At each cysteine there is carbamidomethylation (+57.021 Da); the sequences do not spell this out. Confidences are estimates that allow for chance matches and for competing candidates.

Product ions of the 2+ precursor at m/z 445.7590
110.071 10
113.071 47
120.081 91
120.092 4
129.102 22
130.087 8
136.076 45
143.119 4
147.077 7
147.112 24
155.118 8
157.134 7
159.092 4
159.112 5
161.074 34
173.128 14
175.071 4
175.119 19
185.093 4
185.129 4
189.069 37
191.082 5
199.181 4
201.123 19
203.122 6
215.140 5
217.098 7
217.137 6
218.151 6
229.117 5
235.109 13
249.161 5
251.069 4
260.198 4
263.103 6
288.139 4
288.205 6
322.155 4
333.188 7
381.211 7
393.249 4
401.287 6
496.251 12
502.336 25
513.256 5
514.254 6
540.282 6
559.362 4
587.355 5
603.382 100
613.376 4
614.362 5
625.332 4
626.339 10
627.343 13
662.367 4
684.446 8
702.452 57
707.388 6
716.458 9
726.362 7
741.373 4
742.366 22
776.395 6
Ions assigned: a2 at 161.074 | y1 at 175.119 | b2 at 189.069 | b3 at 288.139 | y2 at 288.205 | y3 at 401.287 | y4 at 502.336 | y5 at 603.382 | y6-H2O at 684.446 | y6 at 702.452
First choice: GMVTTLLR
P(correct): 0.95
Other contenders: none
Mods: none; Molecular formula: C38H71N11O11S; Precursor mass error: -2.3 ppm; Explained intensity: 35%; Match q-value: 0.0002; Precursor neutral mass: 889.503 Da; Residues the ladder does not order: G1-M2

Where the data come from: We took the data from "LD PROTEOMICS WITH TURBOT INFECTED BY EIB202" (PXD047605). Sample organism: Scophthalmus maximus. Experimental condition: material: liver lipid droplets; time: 48 hours post-injection; treatment: PBS injection (control). Digestion: trypsin. Instrument and fragmentation method: Q Exactive HF, HCD.